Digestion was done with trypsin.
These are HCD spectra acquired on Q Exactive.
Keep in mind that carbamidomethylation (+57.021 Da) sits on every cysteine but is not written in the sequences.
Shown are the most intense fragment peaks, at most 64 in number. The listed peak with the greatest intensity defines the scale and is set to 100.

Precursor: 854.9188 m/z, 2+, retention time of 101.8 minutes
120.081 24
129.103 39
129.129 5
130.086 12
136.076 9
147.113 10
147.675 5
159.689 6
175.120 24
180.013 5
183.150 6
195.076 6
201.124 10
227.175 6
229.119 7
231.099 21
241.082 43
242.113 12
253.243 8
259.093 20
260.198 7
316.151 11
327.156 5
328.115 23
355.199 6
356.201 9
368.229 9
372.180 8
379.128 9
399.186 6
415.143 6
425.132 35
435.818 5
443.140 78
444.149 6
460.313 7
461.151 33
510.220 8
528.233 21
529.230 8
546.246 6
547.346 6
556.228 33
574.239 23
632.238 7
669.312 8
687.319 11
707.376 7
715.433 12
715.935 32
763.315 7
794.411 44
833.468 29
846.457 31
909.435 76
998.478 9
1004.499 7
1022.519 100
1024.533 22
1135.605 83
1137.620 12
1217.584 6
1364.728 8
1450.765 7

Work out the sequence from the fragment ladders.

The precursor sits at m/z 854.9188 with charge 2+, so the neutral mass is 1707.823 Da.

y ions, from the C-terminus, starting at water plus a proton (19.018):
y1 147.113: +128.095 = K
y2 260.198: +113.085 = L/I
y4 460.313: +200.115 = possibly L/I + S, or T + V (order not shown)
y5 547.346: +87.033 = S
y6 707.376: +160.030 = C(+57.02)
y7 794.411: +87.035 = S
y8 909.435: +115.024 = D
y9 1022.519: +113.084 = L/I
y10 1135.605: +113.086 = L/I
y ion 1450.765: +315.160 = an unresolved gap
Remainder from the last y ion to MH+: 258.07 = a mass that would fit E + E

Here is the b series, read from the N-terminus and starting from a proton (1.007):
b2 259.093: +258.086 = a mass that would fit E + E
b4 461.151: +202.058 = possibly A + M, or D + S (order not shown)
b5 574.239: +113.088 = L/I
b6 687.319: +113.080 = L/I

Partial sequence: <gap 258.086><gap 202.058>LLLDSCS<gap 200.115>LK. Each L may be isoleucine.

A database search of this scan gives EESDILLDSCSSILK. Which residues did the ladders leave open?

258.086 Da is EE, whose residues add up to 258.085.
202.058 Da is SD, whose residues add up to 202.059.
200.115 Da is SI, whose residues add up to 200.116.
Calculated mass 1707.824 Da; observed 1707.823 Da.

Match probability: 99%
Peak assignments: y1-H2O = 129.103, y1-NH3 = 130.086, y1 = 147.113, int SI = 201.124, int IL = 227.175, int DI = 229.119, a2 = 231.099, b2-H2O = 241.082, b2 = 259.093, y2 = 260.198, int SDI = 316.151, b3-H2O = 328.115, b4-H2O = 443.140, y4 = 460.313, b4 = 461.151, y5 = 547.346, b5-H2O = 556.228, b5 = 574.239, b6-H2O = 669.312, b6 = 687.319, y6 = 707.376, y7 = 794.411, y8 = 909.435, y9-H2O = 1004.499, y9 = 1022.519, y10 = 1135.605, y13 = 1450.765